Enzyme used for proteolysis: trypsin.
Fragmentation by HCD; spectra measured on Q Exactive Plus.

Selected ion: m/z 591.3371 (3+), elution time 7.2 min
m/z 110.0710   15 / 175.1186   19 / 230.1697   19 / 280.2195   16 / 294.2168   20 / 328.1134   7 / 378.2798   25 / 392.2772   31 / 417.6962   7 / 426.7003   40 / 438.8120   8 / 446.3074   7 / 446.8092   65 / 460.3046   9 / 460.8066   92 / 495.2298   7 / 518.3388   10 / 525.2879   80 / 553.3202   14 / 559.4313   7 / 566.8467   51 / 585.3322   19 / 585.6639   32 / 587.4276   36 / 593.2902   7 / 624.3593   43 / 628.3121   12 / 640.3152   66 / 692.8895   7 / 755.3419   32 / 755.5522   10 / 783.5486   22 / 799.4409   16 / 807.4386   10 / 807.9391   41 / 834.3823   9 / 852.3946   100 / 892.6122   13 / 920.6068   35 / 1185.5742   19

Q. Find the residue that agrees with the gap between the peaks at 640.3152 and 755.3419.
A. The interval measures 115.0267 and matches asparagine (N) with deamidation, residue mass 115.0269.

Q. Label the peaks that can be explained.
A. 175.1186 = y1 | 525.2879 = y4 | 640.3152 = y5 | 755.3419 = y6 | 852.3946 = y7 | 426.7003 = y7++ | 495.2298 = y8++ | 1185.5742 = y10 | 593.2902 = y10++ | 587.4276 = b1 | 294.2168 = b1++ | 783.5486 = b3 | 392.2772 = b3++ | 920.6068 = b4 | 460.8066 = b4++ | 566.8467 = b6++ | 624.3593 = b7++ | 692.8895 = b8++ | 799.4409 = b10++ | 834.3823 = y7-H2O | 417.6962 = y7-H2O++ | 559.4313 = a1 | 755.5522 = a3 | 892.6122 = a4 | 585.3322 = precursor-H2O+++ | 585.6639 = precursor-NH3+++ | 328.1134 = int PN(deam)D | 110.0710 = immonium H | 230.1697 = tag ion

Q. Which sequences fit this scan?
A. (tmt)-K(tmt)PVHPN(deam)DHVNR
ID confidence: 99%

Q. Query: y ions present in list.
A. y1, y4, y5, y6, y7, y8 and y10.

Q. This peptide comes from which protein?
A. fumarate hydratase (CTHT_0012530, G0S168, Chaetomium thermophilum), residues 201 to 211.